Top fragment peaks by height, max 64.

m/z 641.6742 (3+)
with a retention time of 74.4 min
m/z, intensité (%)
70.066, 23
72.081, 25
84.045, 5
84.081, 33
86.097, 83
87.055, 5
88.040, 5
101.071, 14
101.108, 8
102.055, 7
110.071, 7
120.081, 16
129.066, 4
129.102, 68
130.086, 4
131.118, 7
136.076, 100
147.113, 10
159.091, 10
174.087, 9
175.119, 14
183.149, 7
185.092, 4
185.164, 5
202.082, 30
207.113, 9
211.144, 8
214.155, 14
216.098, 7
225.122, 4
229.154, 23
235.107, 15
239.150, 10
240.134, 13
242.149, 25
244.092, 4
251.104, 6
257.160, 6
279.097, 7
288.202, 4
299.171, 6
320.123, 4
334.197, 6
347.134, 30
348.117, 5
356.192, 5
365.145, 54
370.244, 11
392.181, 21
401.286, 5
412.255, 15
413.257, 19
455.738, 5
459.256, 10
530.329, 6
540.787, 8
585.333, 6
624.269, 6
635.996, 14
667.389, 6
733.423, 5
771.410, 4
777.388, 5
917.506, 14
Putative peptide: KQISQWLENEHELLR 0.99
Modifications: none; Elemental formula: C85H135N25O26; Calculated monoisotopic mass: 1922.0010 Da; Intensity explained: 33%; Bonds covered: 10 of 14; Protein match: Fatty acid synthase subunit alpha, fungi type (CNAG_02100, J9VSX5); Stretches of unproven order: K1-Q2, S4-Q5, L7-E8, N9-E10
Peak labels:
mz,ion
175.12,y1
288.20,y2
401.29,y3
530.33,y4
667.39,y5
334.20,y5(2+)
455.74,y7(2+)
777.39,y12(2+)
257.16,b2
370.24,b3
585.33,b5
771.41,b6
239.15,b2-H2O
240.13,b2-NH3
120.08,b2-H2O(2+)
101.11,a1
636.00,p-NH3(3+)
84.05,immonium E-H2O
84.08,immonium K-NH3
86.10,immonium L/I
87.06,immonium N
101.07,immonium Q
102.06,immonium E
110.07,immonium H
159.09,immonium W

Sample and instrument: Source organism: Cryptococcus neoformans VNI. Experimental condition: strain: clinical isolate 2807 (VNI); material: cytoplasmic protein extract of yeast cells; medium: minimal medium. Proteins were digested with trypsin. Acquisition instrument: Q Exactive HF.